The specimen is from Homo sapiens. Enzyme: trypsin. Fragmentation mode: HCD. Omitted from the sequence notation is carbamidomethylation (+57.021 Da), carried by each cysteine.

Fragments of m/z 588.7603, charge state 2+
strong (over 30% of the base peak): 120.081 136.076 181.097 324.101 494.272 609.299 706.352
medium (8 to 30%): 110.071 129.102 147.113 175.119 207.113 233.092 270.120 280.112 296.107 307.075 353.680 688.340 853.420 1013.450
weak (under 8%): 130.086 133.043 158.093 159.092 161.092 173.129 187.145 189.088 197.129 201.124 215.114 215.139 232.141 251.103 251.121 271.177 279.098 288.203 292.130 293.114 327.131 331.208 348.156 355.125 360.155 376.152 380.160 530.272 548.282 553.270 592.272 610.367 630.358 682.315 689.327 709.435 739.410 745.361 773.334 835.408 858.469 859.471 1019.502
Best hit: YCFPN[+0.9840]YVGR [0.99]
PTMs: deamidation on N5 | Molecular formula: C54H73N13O15S | Calculated mass: 1175.5070 Da | Precursor mass error: -0.8 ppm | Share of listed intensity explained: 66% | Cleavages seen: 8 of 8 | Measured neutral mass: 1175.506 Da
Annotation:
120.081,imm. F
133.043,imm. C(cam)
136.076,imm. Y
158.093,y1-NH3
175.119,y1
215.114,y2-NH3
232.141,y2
251.103,internal N[+0.9840]Y-CO
279.098,internal N[+0.9840]Y
296.107,a2
324.101,b2
331.208,y3
353.680,y6^2+
360.155,internal FPN[+0.9840]
376.152,internal PN[+0.9840]Y
494.272,y4
592.272,y5-NH3
609.299,y5
689.327,y6-NH3
706.352,y6
853.420,y7
1013.450,y8